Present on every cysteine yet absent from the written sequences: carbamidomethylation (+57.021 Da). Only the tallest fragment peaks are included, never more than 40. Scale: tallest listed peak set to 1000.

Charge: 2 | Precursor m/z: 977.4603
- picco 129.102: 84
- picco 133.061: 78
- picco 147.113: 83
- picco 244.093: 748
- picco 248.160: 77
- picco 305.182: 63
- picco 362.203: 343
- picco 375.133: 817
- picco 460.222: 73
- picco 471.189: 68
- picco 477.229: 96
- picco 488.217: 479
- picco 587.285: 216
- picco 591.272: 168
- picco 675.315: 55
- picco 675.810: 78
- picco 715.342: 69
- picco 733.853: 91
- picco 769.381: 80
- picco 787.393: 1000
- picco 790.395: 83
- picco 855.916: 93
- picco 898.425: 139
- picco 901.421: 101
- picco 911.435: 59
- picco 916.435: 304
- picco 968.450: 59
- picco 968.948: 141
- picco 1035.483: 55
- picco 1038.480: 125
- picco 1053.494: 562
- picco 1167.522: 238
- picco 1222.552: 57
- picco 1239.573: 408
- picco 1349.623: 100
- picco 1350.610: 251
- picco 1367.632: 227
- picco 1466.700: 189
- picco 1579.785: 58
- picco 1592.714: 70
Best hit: DQMLVQWHEPVNDGGTK
Reliability: almost certain, 99%
Monoisotopic mass: 1952.9051 Da; Precursor mass error: +0.5 ppm; Intensity explained: 99%; Backbone bonds with an ion: 14 of 16; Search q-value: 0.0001; From protein: Titin (TTN, Q8WZ42); Species: Homo sapiens; Measured neutral mass: 1952.906 Da
Annotated peaks: 129.102: y1-H2O, 147.113: y1, 244.093: b2, 248.160: y2, 305.182: y3, 362.203: y4, 375.133: b3, 460.222: a4, 471.189: b4-NH3, 477.229: y5, 488.217: b4, 587.285: b5, 591.272: y6, 675.315: y12-H2O²⁺, 675.810: y12-NH3²⁺, 715.342: b6, 733.853: y13²⁺, 769.381: y8-H2O, 787.393: y8, 790.395: y14²⁺, 855.916: y15²⁺, 898.425: y9-H2O, 901.421: b7, 911.435: y16-NH3²⁺, 916.435: y9, 968.450: p-H2O²⁺, 968.948: p-NH3²⁺, 1035.483: y10-H2O, 1038.480: b8, 1053.494: y10, 1167.522: b9, 1222.552: y11-NH3, 1239.573: y11, 1349.623: y12-H2O, 1350.610: y12-NH3, 1367.632: y12, 1466.700: y13, 1579.785: y14, 1592.714: b13

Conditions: Species sampled: Homo sapiens. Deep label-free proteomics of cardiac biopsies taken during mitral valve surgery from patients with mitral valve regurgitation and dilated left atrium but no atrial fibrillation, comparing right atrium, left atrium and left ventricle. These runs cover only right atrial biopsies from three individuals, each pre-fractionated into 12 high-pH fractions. Sample conditions: material: right atrium biopsy; clinical group: mitral valve regurgitation; fraction: 4. The digest was prepared with trypsin. Data were collected with HCD fragmentation on Q Exactive.